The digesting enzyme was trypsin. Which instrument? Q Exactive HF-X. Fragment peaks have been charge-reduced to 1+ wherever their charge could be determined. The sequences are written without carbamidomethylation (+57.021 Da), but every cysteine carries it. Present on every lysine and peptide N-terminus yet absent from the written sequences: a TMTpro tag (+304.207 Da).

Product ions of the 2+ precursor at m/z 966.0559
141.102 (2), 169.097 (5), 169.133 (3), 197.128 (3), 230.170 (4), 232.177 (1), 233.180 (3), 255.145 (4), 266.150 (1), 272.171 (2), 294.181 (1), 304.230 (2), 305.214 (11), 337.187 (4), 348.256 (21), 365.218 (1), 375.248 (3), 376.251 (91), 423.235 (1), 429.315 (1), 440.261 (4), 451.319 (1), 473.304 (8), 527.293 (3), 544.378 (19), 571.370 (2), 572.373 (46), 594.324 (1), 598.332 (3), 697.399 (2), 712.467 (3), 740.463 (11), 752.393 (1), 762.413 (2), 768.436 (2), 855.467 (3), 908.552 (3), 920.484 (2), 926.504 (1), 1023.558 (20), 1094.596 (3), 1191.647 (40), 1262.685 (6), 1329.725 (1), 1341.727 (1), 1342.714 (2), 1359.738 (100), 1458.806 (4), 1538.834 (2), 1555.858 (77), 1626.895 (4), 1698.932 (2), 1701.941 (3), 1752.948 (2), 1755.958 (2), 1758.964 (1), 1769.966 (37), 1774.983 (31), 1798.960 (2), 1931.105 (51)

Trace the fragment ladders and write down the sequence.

The uncharged mass of the precursor at m/z 966.0559 (2+) is 1930.097 Da.

Here is the y series, read from the C-terminus and starting from water plus a proton (19.018):
y2 272.171: +253.153 = a gap that fits P + R (order open)
y4 440.261: +168.090 = a gap that fits A + P (order open)
y5 527.293: +87.032 = S
y6 598.332: +71.039 = A
y7 697.399: +99.067 = V
y8 768.436: +71.037 = A
y9 855.467: +87.031 = S
y10 926.504: +71.037 = A
y11 1023.558: +97.054 = P
y12 1094.596: +71.038 = A
y13 1191.647: +97.051 = P
y14 1262.685: +71.038 = A
y15 1359.738: +97.053 = P
y16 1458.806: +99.068 = V
y17 1555.858: +97.052 = P
From the end of the y ladder to the whole peptide (MH+): 375.25 = A with the terminal +304.21

Here is the b series, read from the N-terminus and starting from a proton (1.007):
b1 376.251: +375.244 = A with the terminal +304.21
b2 473.304: +97.053 = P
b3 572.373: +99.069 = V
b5 740.463: +168.090 = a gap that fits A + P (order open)
b7 908.552: +168.089 = a gap that fits A + P (order open)

Partial sequence: APVPAPAPASAVAS[168.090][253.153].

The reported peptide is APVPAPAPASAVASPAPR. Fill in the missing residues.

PA accounts for the 168.090 gap (calc. 168.090).
PR accounts for the 253.153 gap (calc. 253.154).
Whole peptide: calculated 1930.096 Da, measured 1930.097.

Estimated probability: 99%
Assignments: y15 (1359.74); b1 (376.25); y17 (1555.86); precursor (1931.11); b3 (572.37); y13 (1191.65); a1 (348.26); y11 (1023.56); a3 (544.38); b5 (740.46); tag ion (305.21); b2 (473.30); y14 (1262.69); int PA (169.10); y4 (440.26); y16 (1458.81); int PAPA (337.19); y2-NH3 (255.15); b7 (908.55); a5 (712.47); int PV-CO (169.13); y12 (1094.60); y6 (598.33); y9 (855.47); int PV (197.13); y5 (527.29); y15-NH3 (1342.71); y7 (697.40); int PA-CO (141.10); y8 (768.44); y2 (272.17); y17-NH3 (1538.83); int PVPA (365.22); y15-H2O (1341.73); int PAP (266.15); y10 (926.50); y4-NH3 (423.24); int PVP (294.18)